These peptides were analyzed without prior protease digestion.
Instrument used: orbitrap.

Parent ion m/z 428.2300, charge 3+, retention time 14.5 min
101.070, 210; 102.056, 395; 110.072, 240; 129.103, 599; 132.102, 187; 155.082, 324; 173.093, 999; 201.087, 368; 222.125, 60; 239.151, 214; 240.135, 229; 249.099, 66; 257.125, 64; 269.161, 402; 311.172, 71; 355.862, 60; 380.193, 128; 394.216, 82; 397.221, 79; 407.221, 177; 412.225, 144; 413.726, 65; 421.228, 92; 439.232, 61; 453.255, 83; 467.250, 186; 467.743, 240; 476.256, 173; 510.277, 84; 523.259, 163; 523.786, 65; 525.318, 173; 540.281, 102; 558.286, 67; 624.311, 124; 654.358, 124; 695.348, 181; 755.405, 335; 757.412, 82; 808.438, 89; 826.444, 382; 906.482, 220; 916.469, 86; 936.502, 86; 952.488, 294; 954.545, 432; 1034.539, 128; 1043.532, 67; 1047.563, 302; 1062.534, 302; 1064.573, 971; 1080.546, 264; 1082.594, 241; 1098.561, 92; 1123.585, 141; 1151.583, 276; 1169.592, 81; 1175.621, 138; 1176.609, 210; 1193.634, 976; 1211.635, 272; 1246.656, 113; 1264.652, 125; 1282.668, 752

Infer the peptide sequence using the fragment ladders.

Neutral mass 1281.668 Da (precursor m/z 428.2300, 3+).

For the y series, read from the C-terminus and start from water plus a proton (19.018):
y1 132.102: +113.084 = L/I
y2 269.161: +137.059 = H
y3 397.221: +128.060 = Q
y4 525.318: +128.097 = K
y5 654.358: +129.040 = E
y6 755.405: +101.047 = T
y7 826.444: +71.039 = A
y8 954.545: +128.101 = K
y9 1082.594: +128.049 = Q
y10 1211.635: +129.041 = E
Last y ion to MH+: 71.04 = A

Series: b; read from: N-terminus; start: a proton (1.007):
b2 201.087: +200.080 = a gap consistent with A + E, or C + P
b ion 1151.583: +950.496 = a gap, left open
How far from the last b ion to MH+ minus water? 113.08 = L/I

The matched peptide reads AEQKATEKQHI and has a calculated mass of 1281.668 Da. The masses do not tell L from I, so that choice is not read from the ladders.

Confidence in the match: confident, 99%
Fragment matches: a2 at 173.093; y10-H2O at 1193.634; y8 at 954.545; y2 at 269.161; imm(E) at 102.056; y7 at 826.444; b2 at 201.087; y6 at 755.405; b10 at 1151.583; y10 at 1211.635; y9 at 1082.594; imm(H) at 110.072; imm(Q) at 101.070; y1 at 132.102; y4 at 525.318; a10 at 1123.585; y3-NH3 at 380.193; y5 at 654.358; y7-H2O at 808.438; y3 at 397.221; y7^2 at 413.726; b4-H2O at 439.232